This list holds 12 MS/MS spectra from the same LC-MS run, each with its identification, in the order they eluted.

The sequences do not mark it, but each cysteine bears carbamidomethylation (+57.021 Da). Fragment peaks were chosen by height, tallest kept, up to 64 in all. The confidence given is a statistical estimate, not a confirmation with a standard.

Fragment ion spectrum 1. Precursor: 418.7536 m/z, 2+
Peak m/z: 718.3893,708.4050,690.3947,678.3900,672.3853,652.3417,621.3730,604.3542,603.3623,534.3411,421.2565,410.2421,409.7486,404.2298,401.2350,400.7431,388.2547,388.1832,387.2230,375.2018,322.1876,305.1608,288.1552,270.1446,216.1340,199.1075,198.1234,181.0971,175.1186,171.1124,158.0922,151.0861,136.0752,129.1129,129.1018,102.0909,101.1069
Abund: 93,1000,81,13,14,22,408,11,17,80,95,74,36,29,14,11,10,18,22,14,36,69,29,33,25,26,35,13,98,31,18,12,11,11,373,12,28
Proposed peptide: KSSIVFR, probability 99%
Identified fragments: y1 at 175.1186, y2 at 322.1876, y3 at 421.2565, y4 at 534.3411, y5 at 621.3730, y6 at 708.4050, b2 at 216.1340, y1-NH3 at 158.0922, y2-NH3 at 305.1608, y3-NH3 at 404.2298, y5-H2O at 603.3623, y6-H2O at 690.3947, b2-H2O at 198.1234, b2-NH3 at 199.1075, a1 at 101.1069, prec-H2O++ at 409.7486, prec-NH3++ at 410.2421, int(SSI-H2O) at 270.1446, int(SSI) at 288.1552, int(SSIV) at 387.2230, immonium R at 129.1129

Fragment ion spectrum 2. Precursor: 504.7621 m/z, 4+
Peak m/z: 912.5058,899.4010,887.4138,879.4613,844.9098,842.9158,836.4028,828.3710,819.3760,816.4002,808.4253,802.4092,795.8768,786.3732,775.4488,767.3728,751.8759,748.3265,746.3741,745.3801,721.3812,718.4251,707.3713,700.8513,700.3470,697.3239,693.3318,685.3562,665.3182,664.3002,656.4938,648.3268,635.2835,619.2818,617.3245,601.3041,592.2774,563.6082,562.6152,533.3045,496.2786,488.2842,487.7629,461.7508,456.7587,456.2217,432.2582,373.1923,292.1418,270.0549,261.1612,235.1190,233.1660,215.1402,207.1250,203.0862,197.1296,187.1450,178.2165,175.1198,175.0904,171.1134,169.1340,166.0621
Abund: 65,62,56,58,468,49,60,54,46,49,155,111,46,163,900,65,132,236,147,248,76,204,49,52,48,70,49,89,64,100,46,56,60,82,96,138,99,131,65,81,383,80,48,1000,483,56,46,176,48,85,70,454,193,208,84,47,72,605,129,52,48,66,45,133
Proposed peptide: LTIGEGQQHHLGGAKQAGDV, probability 90%
Identified fragments: y6 at 617.3245, y8 at 745.3801, y8++ at 373.1923, y9 at 802.4092, y15++ at 751.8759, y16++ at 816.4002, y17++ at 844.9098, y17+++ at 563.6082, y18+++ at 601.3041, b2 at 215.1402, b14++ at 700.3470, y17-NH3++ at 836.4028, b2-H2O at 197.1296, b5-H2O at 496.2786, a2 at 187.1450, b14++ 13C at 700.8513

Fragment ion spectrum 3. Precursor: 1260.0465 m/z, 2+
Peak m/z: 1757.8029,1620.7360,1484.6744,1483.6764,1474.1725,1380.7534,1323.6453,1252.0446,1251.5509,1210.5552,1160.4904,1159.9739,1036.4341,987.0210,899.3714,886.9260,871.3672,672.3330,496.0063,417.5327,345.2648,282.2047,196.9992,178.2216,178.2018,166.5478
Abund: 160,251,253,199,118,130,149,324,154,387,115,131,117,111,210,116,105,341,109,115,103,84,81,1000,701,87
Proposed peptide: VTGCNTEHHCIGGGGYFPESSPR, probability 90%
Identified fragments: y6 at 672.3330, y12 at 1210.5552, y13 at 1323.6453, y14 at 1483.6764, y15 at 1620.7360, y16 at 1757.8029, b8 at 899.3714, b9 at 1036.4341, prec-NH3++ at 1251.5509, prec-NH3++ 13C at 1252.0446, y14 13C at 1484.6744

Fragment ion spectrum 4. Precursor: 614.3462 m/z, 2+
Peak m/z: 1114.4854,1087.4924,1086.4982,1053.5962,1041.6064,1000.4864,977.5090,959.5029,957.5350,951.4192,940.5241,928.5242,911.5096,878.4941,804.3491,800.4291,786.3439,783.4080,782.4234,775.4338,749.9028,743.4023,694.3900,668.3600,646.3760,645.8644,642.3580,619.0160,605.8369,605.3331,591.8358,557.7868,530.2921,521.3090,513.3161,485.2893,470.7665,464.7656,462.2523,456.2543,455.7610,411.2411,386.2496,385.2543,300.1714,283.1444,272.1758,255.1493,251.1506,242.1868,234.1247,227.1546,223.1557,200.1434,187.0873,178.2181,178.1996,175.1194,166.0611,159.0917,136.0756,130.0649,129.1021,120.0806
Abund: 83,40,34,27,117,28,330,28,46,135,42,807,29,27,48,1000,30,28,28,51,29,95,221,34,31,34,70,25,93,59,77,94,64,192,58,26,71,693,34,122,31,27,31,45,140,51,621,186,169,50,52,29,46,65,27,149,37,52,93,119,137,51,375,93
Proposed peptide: WLKGTEQLPR, probability 99%
Identified fragments: y1 at 175.1194, y2 at 272.1758, y3 at 385.2543, y4 at 513.3161, y5 at 642.3580, y6 at 743.4023, y7 at 800.4291, y8 at 928.5242, y8++ at 464.7656, y9 at 1041.6064, y9++ at 521.3090, b2 at 300.1714, b4 at 485.2893, y2-NH3 at 255.1493, y7-H2O at 782.4234, y7-NH3 at 783.4080, y8-H2O++ at 455.7610, y8-NH3++ at 456.2543, b3-NH3 at 411.2411, prec-NH3++ at 605.8369, int(LK) at 242.1868, immonium W at 159.0917

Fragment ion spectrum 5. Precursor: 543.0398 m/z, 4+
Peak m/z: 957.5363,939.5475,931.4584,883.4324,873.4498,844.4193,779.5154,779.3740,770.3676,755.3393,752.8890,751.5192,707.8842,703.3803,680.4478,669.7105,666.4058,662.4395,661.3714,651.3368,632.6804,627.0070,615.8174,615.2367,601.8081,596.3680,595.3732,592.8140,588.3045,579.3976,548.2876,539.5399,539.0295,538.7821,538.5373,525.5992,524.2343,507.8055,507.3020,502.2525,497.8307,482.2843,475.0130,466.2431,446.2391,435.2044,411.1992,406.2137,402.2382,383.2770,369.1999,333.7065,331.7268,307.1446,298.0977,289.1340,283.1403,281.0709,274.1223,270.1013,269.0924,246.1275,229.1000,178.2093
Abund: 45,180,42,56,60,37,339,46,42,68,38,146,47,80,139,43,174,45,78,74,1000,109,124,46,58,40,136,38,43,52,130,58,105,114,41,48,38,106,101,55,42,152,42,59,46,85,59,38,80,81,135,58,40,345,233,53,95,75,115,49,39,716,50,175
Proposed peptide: CLPRQDEEKPLHALLHGR, probability 99%
Identified fragments: y3 at 369.1999, y4 at 482.2843, y5 at 595.3732, y6 at 666.4058, y6++ at 333.7065, y7++ at 402.2382, y9++ at 507.3020, y14+++ at 548.2876, y16+++ at 632.6804, b2 at 274.1223, b6 at 770.3676, b13+++ at 525.5992, b14++ at 844.4193, b13-NH3++ at 779.3740, a2 at 246.1275, prec-H2O++++ at 538.5373, prec-NH3++++ at 538.7821, y9++ 13C at 507.8055, prec-NH3++++ 13C at 539.0295
Probably co-isolated: RILPVTVCK (2+), giving y2 at 307.1446, b3 at 383.2770, y3 at 406.2137, b5 at 579.3976, b6 at 680.4478, y6 at 703.3803, b7 at 779.5154, b8 at 939.5475

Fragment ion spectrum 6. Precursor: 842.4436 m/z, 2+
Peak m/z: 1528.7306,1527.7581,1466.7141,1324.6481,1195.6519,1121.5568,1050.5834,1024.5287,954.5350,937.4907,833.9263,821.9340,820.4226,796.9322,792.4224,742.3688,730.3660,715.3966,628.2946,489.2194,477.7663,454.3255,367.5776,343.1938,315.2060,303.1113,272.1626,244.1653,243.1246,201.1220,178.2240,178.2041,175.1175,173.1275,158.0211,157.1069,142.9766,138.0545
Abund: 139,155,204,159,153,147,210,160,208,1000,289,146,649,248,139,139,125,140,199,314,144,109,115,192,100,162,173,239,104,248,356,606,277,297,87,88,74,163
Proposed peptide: TVAACNLPIVRGPCR, probability 90%
Identified fragments: y1 at 175.1175, y4 at 489.2194, y8 at 954.5350, y8++ at 477.7663, y13++ at 742.3688, b2 at 201.1220, b3 at 272.1626, b4 at 343.1938, b11 at 1195.6519, y1-H2O at 157.1069, y5-NH3 at 628.2946, y8-NH3 at 937.4907, y9-NH3 at 1050.5834, y11-NH3 at 1324.6481, y13-NH3 at 1466.7141, a2 at 173.1275, a3 at 244.1653, prec-NH3++ at 833.9263, int(AAC) at 303.1113

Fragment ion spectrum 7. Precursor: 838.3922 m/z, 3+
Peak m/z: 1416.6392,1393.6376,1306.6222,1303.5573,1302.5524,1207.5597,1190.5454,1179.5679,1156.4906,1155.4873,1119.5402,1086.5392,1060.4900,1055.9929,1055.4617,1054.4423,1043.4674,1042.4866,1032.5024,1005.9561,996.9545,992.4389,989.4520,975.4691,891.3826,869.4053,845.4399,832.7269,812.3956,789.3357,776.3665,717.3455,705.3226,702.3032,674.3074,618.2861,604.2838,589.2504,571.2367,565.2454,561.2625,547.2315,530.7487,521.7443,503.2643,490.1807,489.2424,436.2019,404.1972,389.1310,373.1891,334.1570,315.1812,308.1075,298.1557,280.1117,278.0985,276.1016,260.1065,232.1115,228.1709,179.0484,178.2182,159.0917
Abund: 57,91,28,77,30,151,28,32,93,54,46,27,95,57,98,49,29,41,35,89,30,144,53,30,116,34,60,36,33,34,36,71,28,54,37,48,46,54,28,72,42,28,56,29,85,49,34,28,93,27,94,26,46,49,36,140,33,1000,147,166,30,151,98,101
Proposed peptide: CFKEHSSLAFWKTDASDVKPC, probability 99%
Identified fragments: y1 at 179.0484, y2 at 276.1016, y3 at 404.1972, y4 at 503.2643, y5 at 618.2861, y6 at 705.3226, y7 at 776.3665, y8 at 891.3826, y9 at 992.4389, y11 at 1306.6222, b2 at 308.1075, b3 at 436.2019, b4 at 565.2454, b5 at 702.3032, b6 at 789.3357, b8 at 989.4520, b9 at 1060.4900, b9++ at 530.7487, b10 at 1207.5597, b10++ at 604.2838, b11 at 1393.6376, b14++ at 869.4053, b17++ at 1005.9561, b19++ at 1119.5402, b4-H2O at 547.2315, b9-H2O at 1042.4866, b9-NH3 at 1043.4674, b9-H2O++ at 521.7443, b17-H2O++ at 996.9545, a2 at 280.1117, a5 at 674.3074, a10 at 1179.5679, int(VK) at 228.1709, int(WK) at 315.1812, int(FW) at 334.1570, int(DASD) at 389.1310, immonium W at 159.0917
Probably co-isolated: CVLFTYGGCQGNGNK (2+), giving b2 at 260.1065, b3 at 373.1891, y5 at 489.2424, y10 at 1054.4423, y11 at 1155.4873, y12 at 1302.5524

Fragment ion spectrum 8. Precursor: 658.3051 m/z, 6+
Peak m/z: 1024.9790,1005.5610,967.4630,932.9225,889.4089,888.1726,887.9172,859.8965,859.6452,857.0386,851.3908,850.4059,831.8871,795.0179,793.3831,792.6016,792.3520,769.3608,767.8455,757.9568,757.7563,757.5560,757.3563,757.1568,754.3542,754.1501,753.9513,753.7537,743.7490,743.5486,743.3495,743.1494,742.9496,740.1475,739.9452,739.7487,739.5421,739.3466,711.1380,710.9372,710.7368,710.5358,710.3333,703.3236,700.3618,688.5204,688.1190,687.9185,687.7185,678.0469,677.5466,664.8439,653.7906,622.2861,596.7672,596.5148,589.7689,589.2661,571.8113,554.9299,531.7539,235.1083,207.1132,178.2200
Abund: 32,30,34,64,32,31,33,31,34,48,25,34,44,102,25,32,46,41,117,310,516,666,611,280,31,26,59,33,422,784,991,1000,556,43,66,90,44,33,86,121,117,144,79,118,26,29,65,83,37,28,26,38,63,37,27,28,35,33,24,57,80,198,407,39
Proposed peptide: YAYLLRPSQFHGEPCNFSDKEVEDCVTNRPCR, probability 90%
Identified fragments: y8++ at 531.7539, y9++ at 589.2661, y10++ at 653.7906, y11++ at 703.3236, y12++ at 767.8455, y13++ at 831.8871, y13+++ at 554.9299, y14++ at 889.4089, y15++ at 932.9225, y15+++ at 622.2861, y19+++ at 795.0179, y21+++ at 857.0386, b2 at 235.1083, b16++ at 967.4630, a2 at 207.1132, y9++ 13C at 589.7689

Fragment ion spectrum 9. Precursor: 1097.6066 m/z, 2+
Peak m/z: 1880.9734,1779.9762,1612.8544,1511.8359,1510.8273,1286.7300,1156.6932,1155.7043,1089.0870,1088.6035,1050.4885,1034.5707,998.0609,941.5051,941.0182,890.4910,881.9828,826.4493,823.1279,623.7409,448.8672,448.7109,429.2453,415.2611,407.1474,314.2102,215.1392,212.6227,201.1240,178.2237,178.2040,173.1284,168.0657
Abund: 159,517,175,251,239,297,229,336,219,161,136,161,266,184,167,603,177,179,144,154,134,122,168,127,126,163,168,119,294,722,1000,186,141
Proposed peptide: TVLTPATSHMGSVTIRIPANK, probability 90%
Identified fragments: y4 at 429.2453, y11 at 1155.7043, y12 at 1286.7300, y14 at 1510.8273, y17 at 1779.9762, y17++ at 890.4910, y18 at 1880.9734, y18++ at 941.0182, b2 at 201.1240, b3 at 314.2102, b4 at 415.2611, y17-NH3++ at 881.9828, a2 at 173.1284, prec-H2O++ at 1088.6035, prec-NH3++ at 1089.0870, int(LT) at 215.1392, y14 13C at 1511.8359

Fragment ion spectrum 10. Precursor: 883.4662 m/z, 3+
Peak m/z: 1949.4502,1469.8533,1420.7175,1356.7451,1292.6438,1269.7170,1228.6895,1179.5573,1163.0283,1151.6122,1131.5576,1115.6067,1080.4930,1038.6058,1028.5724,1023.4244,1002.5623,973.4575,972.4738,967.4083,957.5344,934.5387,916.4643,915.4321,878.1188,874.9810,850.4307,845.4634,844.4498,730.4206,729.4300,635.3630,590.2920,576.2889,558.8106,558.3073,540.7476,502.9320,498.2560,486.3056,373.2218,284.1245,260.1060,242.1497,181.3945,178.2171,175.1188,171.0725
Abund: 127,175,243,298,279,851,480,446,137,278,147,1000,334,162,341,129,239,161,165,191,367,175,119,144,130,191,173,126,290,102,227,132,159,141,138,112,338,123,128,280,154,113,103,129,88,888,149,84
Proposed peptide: VCENAAHGQLVLQISAIDKDITPR, probability 99%
Identified fragments: y1 at 175.1188, y3 at 373.2218, y4 at 486.3056, y6 at 729.4300, y7 at 844.4498, y8 at 957.5344, y9 at 1028.5724, y10 at 1115.6067, y10++ at 558.3073, y11 at 1228.6895, y12 at 1356.7451, y13 at 1469.8533, y18++ at 1002.5623, b2 at 260.1060, b9 at 967.4083, b10 at 1080.4930, b10++ at 540.7476, b11 at 1179.5573, b11++ at 590.2920, b12 at 1292.6438, b13 at 1420.7175, int(QL) at 242.1497, y10++ 13C at 558.8106

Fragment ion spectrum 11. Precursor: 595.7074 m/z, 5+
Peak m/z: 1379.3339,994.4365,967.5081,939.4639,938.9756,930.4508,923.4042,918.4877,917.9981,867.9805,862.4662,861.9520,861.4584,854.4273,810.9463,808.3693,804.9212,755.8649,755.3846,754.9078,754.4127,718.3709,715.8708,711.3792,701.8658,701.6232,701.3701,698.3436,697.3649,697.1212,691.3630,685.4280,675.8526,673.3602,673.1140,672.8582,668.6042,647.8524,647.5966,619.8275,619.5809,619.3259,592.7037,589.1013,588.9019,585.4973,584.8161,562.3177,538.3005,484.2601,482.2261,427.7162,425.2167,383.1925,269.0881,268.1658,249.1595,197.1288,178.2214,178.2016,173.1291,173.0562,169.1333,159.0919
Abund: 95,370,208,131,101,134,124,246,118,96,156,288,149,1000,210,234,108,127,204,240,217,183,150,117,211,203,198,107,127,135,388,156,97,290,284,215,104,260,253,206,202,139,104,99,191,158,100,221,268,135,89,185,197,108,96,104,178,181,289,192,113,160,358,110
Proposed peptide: DGNTLTYYRRPWNVASLIYETKGEK, probability 90%
Identified fragments: y5 at 562.3177, y6 at 691.3630, y7 at 854.4273, y7++ at 427.7162, y8 at 967.5081, y8++ at 484.2601, y11++ at 619.8275, b2 at 173.0562, y6-H2O at 673.3602, b3-H2O at 269.0881, b16-NH3++ at 939.4639, immonium W at 159.0919

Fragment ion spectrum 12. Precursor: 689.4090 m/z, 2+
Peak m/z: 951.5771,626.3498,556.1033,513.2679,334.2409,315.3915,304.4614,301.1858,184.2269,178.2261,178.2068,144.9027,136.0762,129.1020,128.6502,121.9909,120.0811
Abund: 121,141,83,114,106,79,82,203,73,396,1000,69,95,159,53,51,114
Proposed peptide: GNALALLVLPDPGK, probability 90%
Identified fragments: y3 at 301.1858, y5 at 513.2679, y6 at 626.3498, y9 at 951.5771, y1-H2O at 129.1020

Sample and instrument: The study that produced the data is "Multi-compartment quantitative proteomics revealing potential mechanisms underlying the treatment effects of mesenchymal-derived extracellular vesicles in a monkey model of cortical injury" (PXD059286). Organism of origin: Macaca mulatta. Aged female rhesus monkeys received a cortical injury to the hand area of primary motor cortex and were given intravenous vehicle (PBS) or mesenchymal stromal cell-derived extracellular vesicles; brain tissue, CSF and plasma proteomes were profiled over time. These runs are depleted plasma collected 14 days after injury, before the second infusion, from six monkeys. Experimental condition: material: depleted plasma; health: cortical injury of primary motor cortex; time: 14 days after injury (before second infusion). The digest was prepared with trypsin. Acquired on Orbitrap Fusion Lumos with HCD.